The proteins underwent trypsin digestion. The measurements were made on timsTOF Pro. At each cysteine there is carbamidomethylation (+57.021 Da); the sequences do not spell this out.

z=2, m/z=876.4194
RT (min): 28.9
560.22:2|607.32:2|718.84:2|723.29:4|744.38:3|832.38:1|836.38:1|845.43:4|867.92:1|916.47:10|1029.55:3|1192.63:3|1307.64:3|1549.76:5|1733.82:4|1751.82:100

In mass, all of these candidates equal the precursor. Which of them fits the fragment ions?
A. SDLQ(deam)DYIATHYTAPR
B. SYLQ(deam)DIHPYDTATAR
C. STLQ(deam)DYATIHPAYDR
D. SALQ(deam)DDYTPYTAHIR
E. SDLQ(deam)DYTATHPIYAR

Answer A: SDLQ(deam)DYIATHYTAPR. For the b and y ions, the match counts are 11 for A, 0 for B, 0 for C, 0 for D and 7 for E.

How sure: 99%
Assigned peaks:
607.32	y5
744.38	y6
845.43	y7
916.47	y8
1029.55	y9
1192.63	y10
1307.64	y11
718.84	y12^2+
1549.76	y13
560.22	b5
723.29	b6
867.92	prec-17^2+
1751.82	prec